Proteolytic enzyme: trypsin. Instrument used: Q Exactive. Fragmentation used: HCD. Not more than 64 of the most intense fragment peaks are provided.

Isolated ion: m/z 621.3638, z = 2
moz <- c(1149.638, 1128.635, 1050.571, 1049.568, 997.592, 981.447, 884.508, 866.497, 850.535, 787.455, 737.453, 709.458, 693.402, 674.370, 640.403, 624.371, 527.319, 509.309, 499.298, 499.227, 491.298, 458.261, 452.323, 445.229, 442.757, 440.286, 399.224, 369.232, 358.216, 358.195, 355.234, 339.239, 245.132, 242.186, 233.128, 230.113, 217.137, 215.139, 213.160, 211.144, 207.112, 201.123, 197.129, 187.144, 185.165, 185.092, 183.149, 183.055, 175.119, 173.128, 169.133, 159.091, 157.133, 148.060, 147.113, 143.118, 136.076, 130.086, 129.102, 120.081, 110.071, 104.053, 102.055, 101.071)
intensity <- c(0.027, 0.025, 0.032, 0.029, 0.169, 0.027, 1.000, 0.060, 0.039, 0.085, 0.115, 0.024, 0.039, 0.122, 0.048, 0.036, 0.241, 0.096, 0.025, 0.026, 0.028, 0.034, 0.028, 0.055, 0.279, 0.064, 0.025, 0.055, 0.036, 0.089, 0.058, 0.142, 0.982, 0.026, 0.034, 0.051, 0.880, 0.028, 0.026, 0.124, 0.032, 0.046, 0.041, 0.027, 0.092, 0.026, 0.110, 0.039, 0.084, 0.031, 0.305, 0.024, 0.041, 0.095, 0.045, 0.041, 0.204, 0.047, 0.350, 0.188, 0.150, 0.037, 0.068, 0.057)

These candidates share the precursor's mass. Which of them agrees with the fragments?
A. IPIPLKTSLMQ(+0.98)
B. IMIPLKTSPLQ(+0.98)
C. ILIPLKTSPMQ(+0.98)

It is B, IMIPLKTSPLQ(+0.98). Matching the b and y ions to the spectrum gives 4 for A, 13 for B and 2 for C.

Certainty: firm, 99%
Peak identities:
ion	m/z
y1	148.060
y3	358.195
y4	445.229
y6	674.370
y7	787.455
y8	884.508
y8 2+	442.757
y9	997.592
y9 2+	499.298
y10	1128.635
b2	245.132
b3	358.216
b9 2+	491.298
y8-H2O	866.497
a2	217.137
IP-CO internal	183.149
SP internal	185.092
IP internal	211.144
LK internal	242.186
PLK internal	339.239
TSPL internal	399.224
PLKT internal	440.286
IPLK internal	452.323
PLKTS internal	527.319
PLKTSP internal	624.371
imm. M	104.053